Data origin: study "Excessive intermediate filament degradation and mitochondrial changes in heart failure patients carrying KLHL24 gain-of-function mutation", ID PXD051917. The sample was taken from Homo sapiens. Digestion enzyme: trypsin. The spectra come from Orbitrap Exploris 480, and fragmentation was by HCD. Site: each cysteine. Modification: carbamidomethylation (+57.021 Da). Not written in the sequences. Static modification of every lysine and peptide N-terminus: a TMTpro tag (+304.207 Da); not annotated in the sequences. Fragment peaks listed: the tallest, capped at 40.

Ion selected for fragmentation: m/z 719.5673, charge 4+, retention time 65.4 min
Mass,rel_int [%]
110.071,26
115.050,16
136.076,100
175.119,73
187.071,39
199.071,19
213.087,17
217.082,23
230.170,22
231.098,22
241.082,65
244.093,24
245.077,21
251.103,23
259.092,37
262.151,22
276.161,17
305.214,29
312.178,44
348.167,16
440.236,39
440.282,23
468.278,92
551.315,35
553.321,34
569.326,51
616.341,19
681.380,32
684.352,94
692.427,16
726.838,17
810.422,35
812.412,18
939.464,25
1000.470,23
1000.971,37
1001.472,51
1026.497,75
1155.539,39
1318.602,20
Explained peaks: y1 +R 175.119 | y2 +H 312.178 | y3 +Q 440.236 | y4 +L 553.321 | y5 +Q 681.380 | y6 +E 810.422 | y7 +E 939.464 | y8 +S 1026.497 | y9 +E 1155.539 | y10 +Y 1318.602 | b1 +Y 468.278 | b2 +T 569.326 | b3 +D 684.352 | b4 +Q 812.412 | b2-18 551.315 | a1 440.282 | GG internal 115.050 | GE internal 187.071 | TD-18 internal 199.071 | TD internal 217.082 | EE-28 internal 231.098 | EE-18 internal 241.082 | DQ internal 244.093 | ED internal 245.077 | EE internal 259.092 | imm. H 110.071 | imm. Y 136.076 | intact tag 305.214
Proposed peptides:
1. YTDQGGEEEEDYESEEQLQHR [confident]
PTMs: only the fixed ones | Precursor error: +0.4 ppm | Matched intensity: 80% | Bond coverage: 14 of 20 | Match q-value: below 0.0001 | Species: Homo sapiens | Precursor neutral mass: 2874.240 Da